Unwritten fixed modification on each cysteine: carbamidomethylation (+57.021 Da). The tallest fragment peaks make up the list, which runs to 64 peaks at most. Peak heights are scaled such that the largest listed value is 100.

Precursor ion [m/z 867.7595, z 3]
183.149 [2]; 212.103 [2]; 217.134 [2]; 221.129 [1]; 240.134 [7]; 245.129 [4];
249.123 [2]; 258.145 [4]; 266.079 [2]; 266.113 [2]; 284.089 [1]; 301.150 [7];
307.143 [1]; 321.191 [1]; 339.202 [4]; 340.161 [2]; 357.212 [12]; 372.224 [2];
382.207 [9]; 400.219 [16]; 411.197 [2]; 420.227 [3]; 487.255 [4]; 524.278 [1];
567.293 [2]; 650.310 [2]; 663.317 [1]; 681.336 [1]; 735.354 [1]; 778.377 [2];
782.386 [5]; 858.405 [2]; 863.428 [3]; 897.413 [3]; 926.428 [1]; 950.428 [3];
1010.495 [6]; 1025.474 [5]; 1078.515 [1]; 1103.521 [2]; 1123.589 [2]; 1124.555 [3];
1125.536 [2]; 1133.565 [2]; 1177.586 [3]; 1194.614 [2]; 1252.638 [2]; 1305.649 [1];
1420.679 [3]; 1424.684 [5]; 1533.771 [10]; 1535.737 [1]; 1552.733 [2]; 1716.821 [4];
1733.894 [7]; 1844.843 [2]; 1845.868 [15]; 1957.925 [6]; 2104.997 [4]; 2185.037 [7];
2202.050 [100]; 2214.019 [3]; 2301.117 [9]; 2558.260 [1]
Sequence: (carb)-EKVPFIEYQGDKVQDTNFCIK
Confidence in the match: 0.70
Also possible: EK(carb)VPFIEYQGDKVQDTNFCIK, 0.20
Taxon: Nematostella vectensis
Fragment matches (best match):
ion	m/z
int. PF-28	217.13
b4-18^2+	240.13
int. PF	245.13
b2	301.15
a3	372.22
b3-18	382.21
b3	400.22
y3	420.23
int. PFIE	487.26
y4	567.29
y5	681.34
int. PFIEYQ	778.38
y6	782.39
y14^2+	858.41
y7	897.41
y8	1025.47
b9	1177.59
y10	1252.64
y12	1424.68
y13	1552.73
y15	1844.84
y16	1957.93
y17	2105.00
y18-17	2185.04
y18	2202.05
y19	2301.12

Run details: This sample is of Nematostella vectensis origin. enzyme=trypsin. Source instrument: Q Exactive. Where isotope peaks gave a fragment's charge, it was converted to its singly charged m/z.